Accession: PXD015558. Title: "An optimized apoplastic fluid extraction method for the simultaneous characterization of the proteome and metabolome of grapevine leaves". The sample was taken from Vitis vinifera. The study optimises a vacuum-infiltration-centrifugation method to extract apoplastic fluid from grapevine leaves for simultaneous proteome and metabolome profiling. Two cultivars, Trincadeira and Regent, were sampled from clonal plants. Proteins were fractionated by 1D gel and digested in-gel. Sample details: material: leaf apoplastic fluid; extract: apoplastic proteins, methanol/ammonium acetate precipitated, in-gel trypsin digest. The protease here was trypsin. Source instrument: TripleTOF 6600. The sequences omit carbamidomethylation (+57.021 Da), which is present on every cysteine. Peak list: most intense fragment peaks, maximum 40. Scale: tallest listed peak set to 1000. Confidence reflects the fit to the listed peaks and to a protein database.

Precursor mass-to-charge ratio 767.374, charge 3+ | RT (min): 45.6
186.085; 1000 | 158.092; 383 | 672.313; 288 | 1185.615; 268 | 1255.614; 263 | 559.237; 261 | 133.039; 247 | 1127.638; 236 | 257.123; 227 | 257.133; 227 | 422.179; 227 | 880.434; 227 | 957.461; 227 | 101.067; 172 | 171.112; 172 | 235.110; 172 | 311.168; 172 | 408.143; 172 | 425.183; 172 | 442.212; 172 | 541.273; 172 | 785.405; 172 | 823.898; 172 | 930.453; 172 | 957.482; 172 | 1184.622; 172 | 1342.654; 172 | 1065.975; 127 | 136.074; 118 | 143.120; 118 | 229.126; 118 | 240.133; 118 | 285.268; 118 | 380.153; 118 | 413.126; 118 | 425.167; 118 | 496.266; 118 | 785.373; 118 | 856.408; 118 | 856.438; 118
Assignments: 422.179 [y3 +CDK]; 559.237 [y4 +H]; 672.313 [y5 +L]; 785.405 [y6 +I]; 856.438 [y7 +A]; 957.482 [y8 +T]; 1184.622 [y11 +GGL]; 1255.614 [y12 +A]; 1342.654 [y13 +S]; 823.898 [y16++ +SGC]; 880.434 [y17++ +L]; 186.085 [b2 +NA]; 257.123 [b3 +A]; 442.212 [b5 +NA]; 541.273 [b6 +V]; 425.183 [b5-NH3]; 158.092 [a2]; 229.126 [a3]; 143.120 [int AV-CO]; 171.112 [int AV]; 413.126 [int HCD]
Candidate: NAANAVLSGCSAGGLTAILHCDK (prob. 99%)
Modified residues: only the fixed ones
Theoretical neutral mass: 2299.1049 Da
Bonds covered: 14 of 22
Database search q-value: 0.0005
Neutral mass: 2299.100 Da